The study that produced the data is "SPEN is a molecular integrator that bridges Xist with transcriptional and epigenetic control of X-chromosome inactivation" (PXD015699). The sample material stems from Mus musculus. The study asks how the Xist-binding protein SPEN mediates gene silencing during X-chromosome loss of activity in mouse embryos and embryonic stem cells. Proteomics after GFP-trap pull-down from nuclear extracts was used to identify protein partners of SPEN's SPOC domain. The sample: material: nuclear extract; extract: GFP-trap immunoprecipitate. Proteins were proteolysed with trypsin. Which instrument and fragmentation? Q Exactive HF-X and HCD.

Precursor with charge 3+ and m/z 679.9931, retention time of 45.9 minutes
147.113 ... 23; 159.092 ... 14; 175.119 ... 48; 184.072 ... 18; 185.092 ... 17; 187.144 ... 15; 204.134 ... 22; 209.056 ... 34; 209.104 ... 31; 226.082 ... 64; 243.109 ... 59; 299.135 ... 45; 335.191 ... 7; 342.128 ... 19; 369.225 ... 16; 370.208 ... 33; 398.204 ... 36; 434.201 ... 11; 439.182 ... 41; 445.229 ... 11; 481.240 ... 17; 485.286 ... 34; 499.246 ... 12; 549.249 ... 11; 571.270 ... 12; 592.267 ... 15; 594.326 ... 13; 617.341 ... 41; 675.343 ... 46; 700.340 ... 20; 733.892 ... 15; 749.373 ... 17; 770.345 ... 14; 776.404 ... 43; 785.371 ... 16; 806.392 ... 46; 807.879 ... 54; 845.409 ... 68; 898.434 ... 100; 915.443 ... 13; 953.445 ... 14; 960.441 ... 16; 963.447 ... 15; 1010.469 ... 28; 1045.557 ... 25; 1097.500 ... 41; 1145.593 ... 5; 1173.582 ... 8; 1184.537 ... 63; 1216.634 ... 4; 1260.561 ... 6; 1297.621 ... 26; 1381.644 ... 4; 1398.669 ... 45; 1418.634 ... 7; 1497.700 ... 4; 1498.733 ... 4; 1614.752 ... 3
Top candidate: NQPSNVTLSSGFMAERDGK, probability 99%
Formula: C84H136N26O31S
Theoretical neutral mass: 2036.9586 Da
Precursor error: -0.5 ppm
Matched intensity: 44%
Cleavages seen: 11 of 18
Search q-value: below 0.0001
Protein match: Processing of 1, ribonuclease P/MRP family, (S. cerevisiae) (Pop1, Q8K205)
Organism: Mus musculus
Marked peaks: 147.113 y1 | 185.092 int PS | 204.134 y2 | 226.082 b2-NH3 | 243.109 b2 | 299.135 int PSN | 398.204 int PSNV | 675.343 y6 | 749.373 y14++ | 898.434 y17++ | 953.445 y8 | 1010.469 y9 | 1097.500 y10 | 1184.537 y11 | 1297.621 y12 | 1381.644 y13-NH3 | 1398.669 y13